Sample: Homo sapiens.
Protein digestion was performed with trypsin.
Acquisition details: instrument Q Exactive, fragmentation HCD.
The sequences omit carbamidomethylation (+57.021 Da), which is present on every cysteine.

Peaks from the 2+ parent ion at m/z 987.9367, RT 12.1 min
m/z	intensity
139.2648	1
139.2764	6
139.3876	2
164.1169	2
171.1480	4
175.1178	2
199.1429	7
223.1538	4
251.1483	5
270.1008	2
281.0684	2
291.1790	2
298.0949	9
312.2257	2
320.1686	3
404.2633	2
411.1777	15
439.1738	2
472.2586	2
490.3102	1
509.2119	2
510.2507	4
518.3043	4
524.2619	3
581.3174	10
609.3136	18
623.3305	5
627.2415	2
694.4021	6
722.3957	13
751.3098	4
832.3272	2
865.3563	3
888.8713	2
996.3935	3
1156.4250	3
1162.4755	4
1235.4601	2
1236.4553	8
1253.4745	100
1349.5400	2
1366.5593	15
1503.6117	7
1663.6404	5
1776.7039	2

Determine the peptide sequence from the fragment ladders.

The precursor's neutral mass is 1973.859 Da, given m/z 987.9367 and charge 2+.

Take water plus a proton (19.018) as the start and read the y series from the C-terminus:
y1 175.1178: +156.1000 = R
y? 509.2119: +334.0941 = an open gap
y? 751.3098: +242.0979 = perhaps N + Q (order unknown)
y? 865.3563: +114.0465 = N
y? 996.3935: +131.0372 = M
y? 1156.4250: +160.0315 = C(+57.02)
y? 1253.4745: +97.0495 = P
y? 1366.5593: +113.0848 = L/I
y? 1503.6117: +137.0524 = H
y? 1663.6404: +160.0287 = C(+57.02)
MH+ - last y ion: 311.23 = an open gap

b ladder from the N-terminus, baseline proton = 1.007:
b2 199.1429: +198.1356 = tentatively V + V
b3 312.2257: +113.0828 = L/I
b4 472.2586: +160.0329 = C(+57.02)
b5 609.3136: +137.0550 = H
b6 722.3957: +113.0821 = L/I

Reading, N- to C-terminus: [gap 198.1356]LCHLPCMN[gap 242.0979][gap 334.0941]R (unresolved stretches are given as masses). Leu and Ile weigh the same, so both are written L.

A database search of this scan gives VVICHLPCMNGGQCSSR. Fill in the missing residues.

198.1356: VV, 198.137 by calculation
242.0979: GGQ, 242.102 by calculation
334.0941: C(+57.02)SS, 334.095 by calculation
The peptide's calculated mass is 1973.869 Da.

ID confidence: high, 99%
Peak assignments: 171.1480 a2, 175.1178 y1, 199.1429 b2, 223.1538 HL-28 internal, 251.1483 HL internal, 270.1008 CH-28 internal, 298.0949 CH internal, 312.2257 b3, 411.1777 ICH internal, 472.2586 b4, 509.2119 y4, 524.2619 ICHL internal, 581.3174 a5, 609.3136 b5, 627.2415 y11^2, 694.4021 a6, 722.3957 b6, 751.3098 y7, 832.3272 y14^2, 865.3563 y8, 888.8713 y15^2, 996.3935 y9, 1156.4250 y10, 1235.4601 y11-18, 1236.4553 y11-17, 1253.4745 y11, 1349.5400 y12-17, 1366.5593 y12, 1503.6117 y13, 1663.6404 y14